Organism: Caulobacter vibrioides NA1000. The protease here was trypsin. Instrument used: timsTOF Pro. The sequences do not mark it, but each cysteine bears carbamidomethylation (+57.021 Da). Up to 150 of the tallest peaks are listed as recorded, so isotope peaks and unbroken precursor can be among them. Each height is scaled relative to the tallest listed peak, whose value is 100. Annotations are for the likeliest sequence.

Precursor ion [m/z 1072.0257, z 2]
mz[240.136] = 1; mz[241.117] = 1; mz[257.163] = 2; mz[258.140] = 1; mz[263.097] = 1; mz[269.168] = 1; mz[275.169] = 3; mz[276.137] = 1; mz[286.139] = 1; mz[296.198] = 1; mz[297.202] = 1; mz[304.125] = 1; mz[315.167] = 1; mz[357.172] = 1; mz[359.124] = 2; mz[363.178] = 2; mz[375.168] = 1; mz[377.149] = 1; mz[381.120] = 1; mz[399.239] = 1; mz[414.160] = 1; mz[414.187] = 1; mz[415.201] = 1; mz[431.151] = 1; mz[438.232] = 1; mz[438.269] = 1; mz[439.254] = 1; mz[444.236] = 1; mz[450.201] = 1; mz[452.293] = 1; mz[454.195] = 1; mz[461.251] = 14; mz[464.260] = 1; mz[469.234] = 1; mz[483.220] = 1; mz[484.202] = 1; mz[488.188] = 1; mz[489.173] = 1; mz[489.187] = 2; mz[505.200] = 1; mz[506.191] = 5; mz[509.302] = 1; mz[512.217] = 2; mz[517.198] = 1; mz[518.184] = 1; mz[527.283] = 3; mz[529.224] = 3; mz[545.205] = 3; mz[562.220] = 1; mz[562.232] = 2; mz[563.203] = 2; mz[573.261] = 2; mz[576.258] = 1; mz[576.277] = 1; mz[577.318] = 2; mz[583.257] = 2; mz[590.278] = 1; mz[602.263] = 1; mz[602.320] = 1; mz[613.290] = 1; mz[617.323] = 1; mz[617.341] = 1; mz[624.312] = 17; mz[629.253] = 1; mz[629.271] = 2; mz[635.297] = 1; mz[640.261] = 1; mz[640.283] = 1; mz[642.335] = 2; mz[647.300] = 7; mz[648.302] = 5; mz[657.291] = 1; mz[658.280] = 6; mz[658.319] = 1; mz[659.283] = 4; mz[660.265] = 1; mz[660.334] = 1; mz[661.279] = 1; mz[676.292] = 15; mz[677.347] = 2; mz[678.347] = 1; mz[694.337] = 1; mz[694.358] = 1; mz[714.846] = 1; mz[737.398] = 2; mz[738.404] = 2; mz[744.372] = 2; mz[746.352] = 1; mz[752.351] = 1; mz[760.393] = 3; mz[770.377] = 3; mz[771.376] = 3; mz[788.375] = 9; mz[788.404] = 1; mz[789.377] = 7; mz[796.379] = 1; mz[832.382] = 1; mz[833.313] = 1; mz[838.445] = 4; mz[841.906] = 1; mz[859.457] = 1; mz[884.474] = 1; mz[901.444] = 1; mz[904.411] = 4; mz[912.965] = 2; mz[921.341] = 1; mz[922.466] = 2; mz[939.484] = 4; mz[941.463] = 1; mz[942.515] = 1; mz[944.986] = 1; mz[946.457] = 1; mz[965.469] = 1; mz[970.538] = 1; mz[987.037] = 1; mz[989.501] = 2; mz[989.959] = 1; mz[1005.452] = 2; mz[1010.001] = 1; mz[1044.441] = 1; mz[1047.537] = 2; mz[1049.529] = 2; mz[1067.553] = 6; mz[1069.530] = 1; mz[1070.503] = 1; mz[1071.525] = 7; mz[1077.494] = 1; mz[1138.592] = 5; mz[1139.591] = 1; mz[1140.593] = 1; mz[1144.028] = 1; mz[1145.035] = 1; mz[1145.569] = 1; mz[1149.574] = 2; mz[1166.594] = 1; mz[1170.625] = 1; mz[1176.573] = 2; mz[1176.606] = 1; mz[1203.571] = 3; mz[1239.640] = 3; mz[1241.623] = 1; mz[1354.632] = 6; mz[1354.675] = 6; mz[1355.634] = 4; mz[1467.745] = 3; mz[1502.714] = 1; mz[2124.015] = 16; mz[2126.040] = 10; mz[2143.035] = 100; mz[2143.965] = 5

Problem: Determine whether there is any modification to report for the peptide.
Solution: Yes: deamidation on Q5.

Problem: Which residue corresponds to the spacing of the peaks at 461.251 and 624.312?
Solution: A residue mass of 163.063, that of tyrosine (Y), matches the observed gap of 163.061.

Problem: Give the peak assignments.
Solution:
275.169 y2
461.251 y3
624.312 y4
737.398 y5
838.445 y6
939.484 y7
1067.553 y8
1138.592 y9
1239.640 y10
1354.675 y11
1467.745 y12
263.097 b2
377.149 b4
506.191 b5
563.203 b6
676.292 b7
904.411 b9
1005.452 b10
257.163 y2-H2O
258.140 y2-NH3
922.466 y7-NH3
1049.529 y8-H2O
989.501 y18-H2O++
989.959 y18-NH3++
545.205 b6-H2O
658.280 b7-H2O
1502.714 b15-NH3
648.302 a7
2143.035 precursor
659.283 b7-H2O isotope
738.404 y5 isotope
1139.591 y9 isotope
1140.593 y9 2nd isotope

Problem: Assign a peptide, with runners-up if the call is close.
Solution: FDGGQ(+0.98)GLIDTAQTTLYWQK
Estimated confidence: almost certain

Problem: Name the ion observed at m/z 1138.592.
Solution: m/z 1138.592 is identified as y9, representing the last 9 residues (AQTTLYWQK), charge 1+.

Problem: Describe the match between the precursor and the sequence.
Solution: m/z calculated: 1072.0208. Resulting error: +4.6 ppm.

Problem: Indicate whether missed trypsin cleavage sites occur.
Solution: No site was missed.